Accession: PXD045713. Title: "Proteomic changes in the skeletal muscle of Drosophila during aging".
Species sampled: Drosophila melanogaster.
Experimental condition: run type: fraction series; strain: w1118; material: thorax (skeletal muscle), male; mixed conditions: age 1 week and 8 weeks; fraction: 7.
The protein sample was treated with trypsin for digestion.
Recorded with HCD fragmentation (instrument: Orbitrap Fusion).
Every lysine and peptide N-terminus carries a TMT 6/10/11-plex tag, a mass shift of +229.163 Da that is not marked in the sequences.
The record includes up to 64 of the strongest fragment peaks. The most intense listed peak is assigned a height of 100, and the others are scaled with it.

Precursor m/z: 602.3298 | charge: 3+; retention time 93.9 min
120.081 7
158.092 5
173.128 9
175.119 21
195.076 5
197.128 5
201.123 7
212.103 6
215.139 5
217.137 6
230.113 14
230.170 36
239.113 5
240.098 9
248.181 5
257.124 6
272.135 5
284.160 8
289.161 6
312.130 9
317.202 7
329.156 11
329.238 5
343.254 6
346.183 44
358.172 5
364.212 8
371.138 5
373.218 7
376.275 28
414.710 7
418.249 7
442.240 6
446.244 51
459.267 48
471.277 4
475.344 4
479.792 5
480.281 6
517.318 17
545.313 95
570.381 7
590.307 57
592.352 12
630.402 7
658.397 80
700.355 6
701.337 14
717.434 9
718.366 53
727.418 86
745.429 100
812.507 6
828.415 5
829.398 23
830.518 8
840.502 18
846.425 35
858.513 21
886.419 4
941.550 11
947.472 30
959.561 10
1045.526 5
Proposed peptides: {"SEVLSLTQQMIGNR": "99%"}
Elemental formula: C73[13C]4H134N21[15N]O25S
Calculated mass: 1803.9716 Da
Explained intensity: 84%
From protein: Succinate--CoA ligase [GDP-forming] subunit beta, mitochondrial (ScsbetaG, Q9V470)
Taxon: Drosophila melanogaster
Measured neutral mass: 1803.968 Da
Order taken from the database: none
Labelled peaks:
158.092 → y1-NH3
173.128 → internal LS-CO
175.119 → y1
197.128 → internal LT-H2O
201.123 → internal LS
212.103 → internal TQ-H2O
215.139 → internal LT
230.113 → internal TQ
230.170 → whole tag
257.124 → internal QQ
272.135 → y2-NH3
289.161 → y2
317.202 → b1
329.156 → y3-NH3
346.183 → y3
358.172 → internal TQQ
418.249 → a2
442.240 → y4-NH3
446.244 → b2
459.267 → y4
517.318 → a3
545.313 → b3
590.307 → y5
630.402 → a4
658.397 → b4
701.337 → y6-NH3
717.434 → a5
718.366 → y6
727.418 → b5-H2O
745.429 → b5
829.398 → y7-NH3
830.518 → a6
840.502 → b6-H2O
846.425 → y7
858.513 → b6
941.550 → b7-H2O
947.472 → y8
959.561 → b7